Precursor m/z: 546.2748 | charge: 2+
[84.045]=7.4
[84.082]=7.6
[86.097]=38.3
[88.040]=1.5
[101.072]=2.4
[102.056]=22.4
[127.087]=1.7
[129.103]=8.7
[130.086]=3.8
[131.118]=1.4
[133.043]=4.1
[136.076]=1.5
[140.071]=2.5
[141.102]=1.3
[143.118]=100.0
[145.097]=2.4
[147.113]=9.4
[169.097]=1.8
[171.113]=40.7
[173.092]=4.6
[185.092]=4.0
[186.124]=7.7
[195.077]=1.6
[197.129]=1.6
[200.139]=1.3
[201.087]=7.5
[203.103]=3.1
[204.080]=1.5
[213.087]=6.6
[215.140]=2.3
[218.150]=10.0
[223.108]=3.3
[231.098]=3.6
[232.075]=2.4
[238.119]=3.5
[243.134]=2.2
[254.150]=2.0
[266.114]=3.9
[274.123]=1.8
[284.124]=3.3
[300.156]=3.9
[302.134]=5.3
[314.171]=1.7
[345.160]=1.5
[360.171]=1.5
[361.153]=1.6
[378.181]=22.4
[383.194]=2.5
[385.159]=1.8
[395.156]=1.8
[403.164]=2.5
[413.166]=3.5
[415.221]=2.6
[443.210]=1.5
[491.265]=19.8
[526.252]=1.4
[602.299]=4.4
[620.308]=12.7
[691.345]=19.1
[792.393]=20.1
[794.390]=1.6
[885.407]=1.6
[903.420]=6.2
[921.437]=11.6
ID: GLETAELC(+57.02)AK (secure, 99%)
PTMs: carbamidomethylation on C8 | Calculated monoisotopic mass: 1090.5329 Da | Precursor error: +2.0 ppm | Explained intensity: 89% | Bond coverage: 8 of 9
Identified fragments: imm. E-H2O (84.045), imm. K-NH3 (84.082), imm. L/I (86.097), imm. E (102.056), y1-H2O+ (129.103), y1-NH3+ (130.086), imm. C(cam) (133.043), a2+ (143.118), int(TA-CO) (145.097), y1+ (147.113), b2+ (171.113), int(TA) (173.092), y2-H2O+ (200.139), int(AE) (201.087), int(ET-CO) (203.103), int(C(+57.02)A-CO) (204.080), int(ET-H2O) (213.087), int(LE-CO) (215.140), y2+ (218.150), int(ET) (231.098), int(C(+57.02)A) (232.075), int(LE) (243.134), int(LC(+57.02)) (274.123), int(ETA-H2O) (284.124), b3+ (300.156), int(ETA) (302.134), int(AEL) (314.171), int(LC(+57.02)A) (345.160), y3-H2O+ (360.171), y3-NH3+ (361.153), y3+ (378.181), b4-H2O+ (383.194), int(ELC(+57.02)) (403.164), int(LETA) (415.221), y4+ (491.265), y5-H2O+ (602.299), y5+ (620.308), y6+ (691.345), y7+ (792.393), y8-H2O+ (903.420), y8+ (921.437)

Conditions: The protease used was trypsin. Fragmentation = HCD.